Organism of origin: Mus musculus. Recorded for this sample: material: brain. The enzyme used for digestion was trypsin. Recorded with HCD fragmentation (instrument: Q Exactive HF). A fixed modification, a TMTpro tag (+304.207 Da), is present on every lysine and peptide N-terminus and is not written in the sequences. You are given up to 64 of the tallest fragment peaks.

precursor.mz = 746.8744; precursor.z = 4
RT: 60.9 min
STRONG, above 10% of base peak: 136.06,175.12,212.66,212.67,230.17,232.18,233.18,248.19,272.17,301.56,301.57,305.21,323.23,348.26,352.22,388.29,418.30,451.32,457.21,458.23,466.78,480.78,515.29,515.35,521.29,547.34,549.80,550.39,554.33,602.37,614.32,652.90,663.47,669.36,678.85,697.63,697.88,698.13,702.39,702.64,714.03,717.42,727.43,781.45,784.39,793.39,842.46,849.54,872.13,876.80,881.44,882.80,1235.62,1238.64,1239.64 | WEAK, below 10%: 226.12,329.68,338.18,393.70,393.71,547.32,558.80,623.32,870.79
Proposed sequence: IERQES[Phospho]SEQET[Phospho]PTRGELVK
Match probability: 60%
Could also be: IERQES[Phospho]S[Phospho]EQETPTRGELVK 30%; IERQESS[Phospho]EQET[Phospho]PTRGELVK 5%
Species: Mus musculus | Neutral mass: 2983.468 Da
Peaks accounted for under the best match: 451.32 -> y1, 550.39 -> y2, 663.47 -> y3, 849.54 -> y5, 602.37 -> y8++, 418.30 -> b1, 547.34 -> b2, 352.22 -> b3++, 480.78 -> b5++, 515.29 -> b6-H3PO4++, 558.80 -> b7-H3PO4++, 623.32 -> b8-H3PO4++, 305.21 -> whole tag